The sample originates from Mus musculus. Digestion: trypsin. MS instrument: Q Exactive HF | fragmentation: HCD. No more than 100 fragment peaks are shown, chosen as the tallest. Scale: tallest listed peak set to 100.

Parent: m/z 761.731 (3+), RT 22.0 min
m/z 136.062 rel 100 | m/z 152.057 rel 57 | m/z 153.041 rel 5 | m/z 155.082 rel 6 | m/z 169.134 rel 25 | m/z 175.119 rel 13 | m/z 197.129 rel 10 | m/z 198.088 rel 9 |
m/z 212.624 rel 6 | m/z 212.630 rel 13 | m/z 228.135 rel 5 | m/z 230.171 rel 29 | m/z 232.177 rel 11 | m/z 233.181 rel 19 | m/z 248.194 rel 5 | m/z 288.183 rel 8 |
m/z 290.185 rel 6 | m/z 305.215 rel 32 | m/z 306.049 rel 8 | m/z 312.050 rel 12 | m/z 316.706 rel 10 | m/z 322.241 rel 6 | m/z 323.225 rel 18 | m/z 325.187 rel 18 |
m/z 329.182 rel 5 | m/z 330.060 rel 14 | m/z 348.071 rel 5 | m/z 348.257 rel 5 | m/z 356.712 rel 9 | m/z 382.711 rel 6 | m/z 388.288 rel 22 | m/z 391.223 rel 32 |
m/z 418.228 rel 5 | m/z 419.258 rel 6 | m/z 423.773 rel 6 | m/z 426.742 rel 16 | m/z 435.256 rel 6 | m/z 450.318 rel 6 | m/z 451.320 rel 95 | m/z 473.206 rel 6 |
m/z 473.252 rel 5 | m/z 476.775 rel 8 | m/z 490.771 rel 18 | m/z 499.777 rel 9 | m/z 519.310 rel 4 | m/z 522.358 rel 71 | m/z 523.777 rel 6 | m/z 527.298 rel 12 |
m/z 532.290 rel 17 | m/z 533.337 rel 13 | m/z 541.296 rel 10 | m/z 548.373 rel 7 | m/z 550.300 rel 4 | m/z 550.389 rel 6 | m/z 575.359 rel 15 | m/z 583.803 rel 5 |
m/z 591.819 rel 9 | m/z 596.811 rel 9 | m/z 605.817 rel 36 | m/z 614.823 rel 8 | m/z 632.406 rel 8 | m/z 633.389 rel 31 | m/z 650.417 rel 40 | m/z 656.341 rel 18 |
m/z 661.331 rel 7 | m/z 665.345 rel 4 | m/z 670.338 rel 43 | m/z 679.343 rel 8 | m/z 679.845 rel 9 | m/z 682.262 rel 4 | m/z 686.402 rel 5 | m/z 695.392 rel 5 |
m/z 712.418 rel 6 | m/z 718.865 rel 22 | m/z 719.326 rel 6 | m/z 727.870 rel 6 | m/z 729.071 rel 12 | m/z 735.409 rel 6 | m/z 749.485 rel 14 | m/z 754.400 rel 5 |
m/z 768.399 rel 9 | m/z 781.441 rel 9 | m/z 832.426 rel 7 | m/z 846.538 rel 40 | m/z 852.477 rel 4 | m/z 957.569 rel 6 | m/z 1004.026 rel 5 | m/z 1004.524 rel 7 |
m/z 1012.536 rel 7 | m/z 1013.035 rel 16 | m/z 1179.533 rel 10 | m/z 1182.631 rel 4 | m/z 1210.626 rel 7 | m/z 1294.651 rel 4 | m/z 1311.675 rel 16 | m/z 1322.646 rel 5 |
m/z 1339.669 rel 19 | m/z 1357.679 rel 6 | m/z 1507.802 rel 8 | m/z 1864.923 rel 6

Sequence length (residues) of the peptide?
14 amino acid residues.

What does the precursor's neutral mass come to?
Evaluating 3 × (m/z − 1.00728) gives 2282.171 Da.

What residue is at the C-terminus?
Lysine [K].

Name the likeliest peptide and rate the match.
(tmtpro)-NRHS(ph)AQTEEPVQAK(tmtpro)
Probability correct: 0.99

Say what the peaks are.
169.134 int. PV-CO; 197.129 int. PV; 228.135 int. VQ; 288.183 b2 2+; 305.215 cleaved tag; 325.187 int. PVQ; 356.712 b3 2+; 391.223 b4-H3PO4 2+; 419.258 b1; 423.773 y5 2+; 426.742 b5-H3PO4 2+; 451.320 y1; 490.771 b6-H3PO4 2+; 522.358 y2; 541.296 b7-H3PO4 2+; 575.359 b2; 605.817 b8-H3PO4 2+; 632.406 y3-H2O; 633.389 y3-NH3; 650.417 y3; 670.338 b9-H3PO4 2+; 695.392 b3-NH3; 712.418 b3; 718.865 b10-H3PO4 2+; 719.326 b9 2+; 729.071 prec-H3PO4 3+; 749.485 y4; 768.399 b11-H3PO4 2+; 781.441 b4-H3PO4; 832.426 b12-H3PO4 2+; 846.538 y5; 852.477 b5-H3PO4; 957.569 y6-H2O; 1210.626 b8-H3PO4; 1339.669 b9-H3PO4; 1864.923 y13

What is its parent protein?
Pericentriolar material 1 protein (Pcm1, Q9R0L6), residues 1329 to 1342.

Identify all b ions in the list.
b1, b2, b3 and b9.